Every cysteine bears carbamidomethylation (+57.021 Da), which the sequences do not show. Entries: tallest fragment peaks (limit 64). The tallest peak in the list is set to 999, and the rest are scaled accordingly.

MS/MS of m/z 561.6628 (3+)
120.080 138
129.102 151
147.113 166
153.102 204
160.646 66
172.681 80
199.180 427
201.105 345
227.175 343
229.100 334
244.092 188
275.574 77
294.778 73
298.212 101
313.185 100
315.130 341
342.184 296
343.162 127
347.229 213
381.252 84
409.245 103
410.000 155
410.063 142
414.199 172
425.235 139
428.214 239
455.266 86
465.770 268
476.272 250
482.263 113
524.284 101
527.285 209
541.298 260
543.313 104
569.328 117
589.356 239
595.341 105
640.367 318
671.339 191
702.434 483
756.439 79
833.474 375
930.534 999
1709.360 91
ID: LLVDQALPMLIESLK
Confidence in the match: 99%
Competing matches: -
Calculated mass: 1681.9688 Da; Precursor mass error: -1.3 ppm; Intensity explained: 74%; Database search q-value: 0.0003; Measured neutral mass: 1681.967 Da; Order not fixed by the main ion series: V3-Q5, S13-L14
Annotated peaks: 147.113 y1 +K, 347.229 y3 +SL, 476.272 y4 +E, 589.356 y5 +I, 702.434 y6 +L, 833.474 y7 +M, 930.534 y8 +P, 465.770 y8 2+, 227.175 b2 +LL, 569.328 b5 +VDQ, 640.367 b6 +A, 129.102 y1-H2O, 199.180 a2, 201.105 PM-CO internal, 229.100 PM internal, 244.092 DQ internal, 313.185 QAL internal, 315.130 DQA internal, 342.184 LPM internal, 343.162 VDQ internal, 414.199 VDQA internal, 428.214 DQAL internal, 455.266 LPML internal, 671.339 PMLIES internal

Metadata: Sample organism: Dreissena rostriformis bugensis. The sample: material: digestive gland. The sample was digested using trypsin. Spectra from Q Exactive HF-X.